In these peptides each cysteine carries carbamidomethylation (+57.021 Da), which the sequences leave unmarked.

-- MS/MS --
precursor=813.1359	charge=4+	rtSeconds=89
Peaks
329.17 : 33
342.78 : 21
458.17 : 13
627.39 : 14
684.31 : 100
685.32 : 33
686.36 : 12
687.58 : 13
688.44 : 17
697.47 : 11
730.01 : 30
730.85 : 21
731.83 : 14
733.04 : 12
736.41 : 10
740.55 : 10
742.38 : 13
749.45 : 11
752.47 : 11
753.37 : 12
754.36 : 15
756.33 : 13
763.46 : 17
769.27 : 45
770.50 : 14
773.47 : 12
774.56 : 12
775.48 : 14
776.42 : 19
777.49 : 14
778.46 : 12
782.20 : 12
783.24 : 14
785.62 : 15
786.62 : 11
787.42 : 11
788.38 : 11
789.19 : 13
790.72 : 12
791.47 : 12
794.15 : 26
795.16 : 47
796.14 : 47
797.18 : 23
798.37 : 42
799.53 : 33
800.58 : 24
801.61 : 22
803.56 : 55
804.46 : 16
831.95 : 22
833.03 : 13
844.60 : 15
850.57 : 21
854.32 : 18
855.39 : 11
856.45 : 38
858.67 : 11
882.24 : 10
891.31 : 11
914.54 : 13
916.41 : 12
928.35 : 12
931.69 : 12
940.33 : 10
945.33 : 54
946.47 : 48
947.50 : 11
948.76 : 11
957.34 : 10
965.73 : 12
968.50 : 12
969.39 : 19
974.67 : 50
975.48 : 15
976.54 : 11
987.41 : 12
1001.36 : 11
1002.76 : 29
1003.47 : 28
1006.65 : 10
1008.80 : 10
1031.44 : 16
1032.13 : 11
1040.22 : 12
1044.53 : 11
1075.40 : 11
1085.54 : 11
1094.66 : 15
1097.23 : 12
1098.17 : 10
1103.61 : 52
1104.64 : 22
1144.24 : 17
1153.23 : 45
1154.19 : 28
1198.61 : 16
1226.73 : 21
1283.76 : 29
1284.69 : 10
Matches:
* DYYEKDEELHQVLTQIGSGVFNPEEPGR, probability 99%
Modifications: none
Mass error: -3.6 ppm
Share of listed intensity explained: 31%
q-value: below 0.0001
Precursor neutral mass: 3248.514 Da
Ion assignments: y3 = 329.17 | y4 = 458.17 | y6 = 684.31 | y6 isotope = 685.32 | b20^3 = 769.27 | b12^2 = 775.48 | y7 = 798.37 | b13^2 = 831.95 | b22^3 = 856.45 | y8 = 945.33 | b25^3 = 974.67 | b17^2 = 1031.44 | y9 = 1044.53 | b19^2 = 1103.61 | b20^2 = 1153.23 | b21^2 = 1226.73 | b22^2 = 1283.76

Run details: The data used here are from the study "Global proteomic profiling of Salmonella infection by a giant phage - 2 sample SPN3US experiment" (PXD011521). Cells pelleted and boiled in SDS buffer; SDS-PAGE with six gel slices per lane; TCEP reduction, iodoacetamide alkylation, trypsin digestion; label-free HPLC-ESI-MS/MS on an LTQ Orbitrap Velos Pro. The protein sample was treated with trypsin for digestion. Instrument for these spectra: LTQ Orbitrap Velos. Fragments were measured at unit resolution, so match them within 0.5 m/z.